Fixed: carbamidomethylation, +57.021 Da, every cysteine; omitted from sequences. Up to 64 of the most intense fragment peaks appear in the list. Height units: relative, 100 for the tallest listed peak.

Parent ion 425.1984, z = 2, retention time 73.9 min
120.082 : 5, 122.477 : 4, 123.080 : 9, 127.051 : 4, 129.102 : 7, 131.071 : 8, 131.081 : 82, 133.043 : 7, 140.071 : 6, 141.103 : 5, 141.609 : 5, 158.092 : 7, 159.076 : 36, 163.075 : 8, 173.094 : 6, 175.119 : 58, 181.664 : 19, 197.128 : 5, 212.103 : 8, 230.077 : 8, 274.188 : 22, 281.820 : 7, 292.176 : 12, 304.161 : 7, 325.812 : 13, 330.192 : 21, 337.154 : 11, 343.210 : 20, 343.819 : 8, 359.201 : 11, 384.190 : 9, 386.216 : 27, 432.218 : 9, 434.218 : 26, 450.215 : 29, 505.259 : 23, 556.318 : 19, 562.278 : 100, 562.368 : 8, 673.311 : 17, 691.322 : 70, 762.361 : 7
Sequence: SAEGACVR
Reliability: high
Modifications: only the fixed ones | Elemental formula: C32H56N12O13S | Monoisotopic mass: 848.3811 Da | Species: Mycobacterium tuberculosis | Neutral mass: 848.382 Da | Residues the ladder does not order: none
Fragment annotation:
m/z 175.119: y1
m/z 274.188: y2
m/z 434.218: y3
m/z 505.259: y4
m/z 562.278: y5
m/z 691.322: y6
m/z 762.361: y7
m/z 159.076: b2
m/z 158.092: y1-NH3
m/z 673.311: y6-H2O
m/z 337.154: y6-H2O++
m/z 131.081: a2
m/z 133.043: immonium C(cam)

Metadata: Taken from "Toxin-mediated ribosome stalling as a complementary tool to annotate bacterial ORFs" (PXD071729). The sample is from Mycobacterium tuberculosis H37Rv. The protease used was trypsin. Acquisition was done on Orbitrap Eclipse.